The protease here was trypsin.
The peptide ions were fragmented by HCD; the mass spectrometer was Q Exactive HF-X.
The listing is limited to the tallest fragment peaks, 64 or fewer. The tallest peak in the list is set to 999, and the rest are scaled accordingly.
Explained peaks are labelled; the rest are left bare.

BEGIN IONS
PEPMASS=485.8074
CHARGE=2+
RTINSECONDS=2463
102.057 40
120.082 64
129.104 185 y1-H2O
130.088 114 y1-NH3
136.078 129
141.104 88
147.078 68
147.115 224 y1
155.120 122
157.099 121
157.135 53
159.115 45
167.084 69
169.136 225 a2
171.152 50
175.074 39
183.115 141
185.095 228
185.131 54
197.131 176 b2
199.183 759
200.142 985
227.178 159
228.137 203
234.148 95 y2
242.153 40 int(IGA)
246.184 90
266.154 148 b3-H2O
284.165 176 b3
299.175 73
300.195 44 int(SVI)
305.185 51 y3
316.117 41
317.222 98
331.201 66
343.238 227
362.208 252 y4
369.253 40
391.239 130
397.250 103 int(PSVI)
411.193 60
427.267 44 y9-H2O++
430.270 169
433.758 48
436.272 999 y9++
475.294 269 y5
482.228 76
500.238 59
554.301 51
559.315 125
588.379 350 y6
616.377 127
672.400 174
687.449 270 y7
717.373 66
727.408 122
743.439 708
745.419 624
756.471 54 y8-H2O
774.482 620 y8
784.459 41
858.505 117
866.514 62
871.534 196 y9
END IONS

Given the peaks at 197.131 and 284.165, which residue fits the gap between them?
The match is serine (S): gap 87.034, residue mass 87.032.

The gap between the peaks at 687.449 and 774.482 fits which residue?
Taking the difference yields 87.033, in agreement with serine (S), residue mass 87.032.

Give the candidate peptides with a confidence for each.
  VPSVIIGASK	99%
Further peaks fit a co-eluting peptide: NIAIESPVK, charge 2, m/z 485.79; its peaks: b2 228.137, y2 246.184, b3 299.175, y3 343.238, y4 430.270, y5 559.315, y6 672.400, y7 743.439